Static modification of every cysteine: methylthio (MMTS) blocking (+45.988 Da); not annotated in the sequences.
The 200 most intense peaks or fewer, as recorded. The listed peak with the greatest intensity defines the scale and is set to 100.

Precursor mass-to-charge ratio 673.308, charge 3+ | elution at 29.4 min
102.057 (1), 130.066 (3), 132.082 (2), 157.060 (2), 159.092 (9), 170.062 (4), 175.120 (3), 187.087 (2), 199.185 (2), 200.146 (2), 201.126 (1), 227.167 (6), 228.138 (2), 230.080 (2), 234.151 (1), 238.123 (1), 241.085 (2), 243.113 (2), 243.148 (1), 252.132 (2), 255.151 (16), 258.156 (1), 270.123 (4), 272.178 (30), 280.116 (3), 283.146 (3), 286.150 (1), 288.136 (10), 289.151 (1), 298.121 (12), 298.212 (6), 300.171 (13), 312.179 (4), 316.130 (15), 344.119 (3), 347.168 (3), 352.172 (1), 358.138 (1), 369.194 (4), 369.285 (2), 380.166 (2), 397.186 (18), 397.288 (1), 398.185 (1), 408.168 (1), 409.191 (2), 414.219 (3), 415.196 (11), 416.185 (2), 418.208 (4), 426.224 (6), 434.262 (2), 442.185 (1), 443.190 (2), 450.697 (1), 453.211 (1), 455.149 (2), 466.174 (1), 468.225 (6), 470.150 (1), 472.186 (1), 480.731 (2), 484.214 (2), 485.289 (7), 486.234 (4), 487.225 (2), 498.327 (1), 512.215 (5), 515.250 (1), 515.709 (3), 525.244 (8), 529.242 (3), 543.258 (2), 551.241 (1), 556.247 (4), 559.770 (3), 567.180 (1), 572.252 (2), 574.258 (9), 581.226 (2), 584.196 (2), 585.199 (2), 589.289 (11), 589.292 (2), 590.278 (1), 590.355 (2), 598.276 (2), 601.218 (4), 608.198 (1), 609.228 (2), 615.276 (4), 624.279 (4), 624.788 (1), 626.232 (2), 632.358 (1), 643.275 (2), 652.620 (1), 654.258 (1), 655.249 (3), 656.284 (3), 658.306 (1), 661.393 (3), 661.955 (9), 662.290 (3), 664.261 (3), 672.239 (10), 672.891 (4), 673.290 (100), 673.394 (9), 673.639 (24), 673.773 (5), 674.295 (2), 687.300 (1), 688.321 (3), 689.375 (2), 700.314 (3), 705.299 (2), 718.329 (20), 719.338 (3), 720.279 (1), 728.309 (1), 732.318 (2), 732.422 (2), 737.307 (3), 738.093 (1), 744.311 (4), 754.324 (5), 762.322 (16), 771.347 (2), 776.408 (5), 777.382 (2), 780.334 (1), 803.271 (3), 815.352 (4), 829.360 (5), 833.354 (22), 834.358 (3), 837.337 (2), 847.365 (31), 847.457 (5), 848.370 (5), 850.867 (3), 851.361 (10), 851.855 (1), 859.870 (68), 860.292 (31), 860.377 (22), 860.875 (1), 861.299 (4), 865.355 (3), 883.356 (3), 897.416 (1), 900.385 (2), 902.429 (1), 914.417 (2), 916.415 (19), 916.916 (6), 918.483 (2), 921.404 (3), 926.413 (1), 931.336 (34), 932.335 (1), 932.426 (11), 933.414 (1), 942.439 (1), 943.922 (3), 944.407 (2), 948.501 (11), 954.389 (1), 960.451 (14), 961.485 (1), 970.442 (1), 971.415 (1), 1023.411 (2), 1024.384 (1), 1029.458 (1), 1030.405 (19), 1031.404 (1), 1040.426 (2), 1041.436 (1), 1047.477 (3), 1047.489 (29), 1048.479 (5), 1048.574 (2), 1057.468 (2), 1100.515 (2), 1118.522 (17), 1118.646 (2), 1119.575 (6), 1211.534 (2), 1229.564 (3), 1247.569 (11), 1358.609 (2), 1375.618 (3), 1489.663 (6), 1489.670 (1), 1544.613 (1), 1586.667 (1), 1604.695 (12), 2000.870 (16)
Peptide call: WLNDNQEASLEEYNHR
Estimated confidence: 0.99
Lower-ranked matches: none
Modifications: none
Formula: C86H124N26O31
Calculated monoisotopic mass: 2016.8926 Da
Share of listed intensity explained: 42%
Bonds covered: 15 of 15
Protein's organism: Trypanosoma brucei
Precursor neutral mass: 2016.902 Da
Residues whose order the peaks leave open: none
Matched peaks: immonium E (102.057) | immonium W (159.092) | y1 (175.120) | int SL (201.126) | int LN (228.138) | int ND (230.080) | int NQ (243.113) | a2 (272.178) | b2 (300.171) | y2 (312.179) | int NDN (344.119) | int DNQ (358.138) | b3-NH3 (397.186) | b3-NH3 M+1 (398.185) | y3-NH3 (409.191) | b3 (414.219) | int QEAS (416.185) | y3 (426.224) | int NQEA (443.190) | int NDNQ (472.186) | y7^2 (480.731) | b4-NH3 (512.215) | y8-H2O^2 (515.250) | b4 (529.242) | y9-NH3^2 (551.241) | y9^2 (559.770) | y4-NH3 (572.252) | y4 (589.289) | y10-H2O^2 (615.276) | y10^2 (624.279) | y10^2 M+1 (624.788) | b5 (643.275) | y11^2 (688.321) | y5-H2O (700.314) | y5 (718.329) | y5 M+1 (719.338) | b6-NH3 (754.324) | b6 (771.347) | y6-H2O (829.360) | y6 (847.365) | y6 M+1 (848.370) | y14-H2O^2 (850.867) | y14-NH3^2 (851.361) | y14-NH3^2 M+1 (851.855) | y14^2 (859.870) | y14^2 M+1 (860.377) | y14^2 M+2 (860.875) | b7-NH3 (883.356) | b7 (900.385) | y15^2 (916.415) | y15^2 M+1 (916.916) | y7-H2O (942.439) | b8-NH3 (954.389) | y7 (960.451) | b8 (971.415) | y8-H2O (1029.458) | b9-H2O (1040.426) | b9-H2O M+1 (1041.436) | y8 (1047.489) | y8 M+1 (1048.479) | y9-H2O (1100.515) | y9 (1118.522) | y10-H2O (1229.564) | y10 (1247.569) | y11-NH3 (1358.609) | y11 (1375.618) | y12 (1489.663) | y13-H2O (1586.667) | y13 (1604.695)

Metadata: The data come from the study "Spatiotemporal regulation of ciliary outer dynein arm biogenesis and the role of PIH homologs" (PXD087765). Organism of origin: Trypanosoma brucei. Recorded for this sample: genotype: PIH1D1 RNAi knockdown. The protease used was trypsin. These spectra were measured on TripleTOF 5600.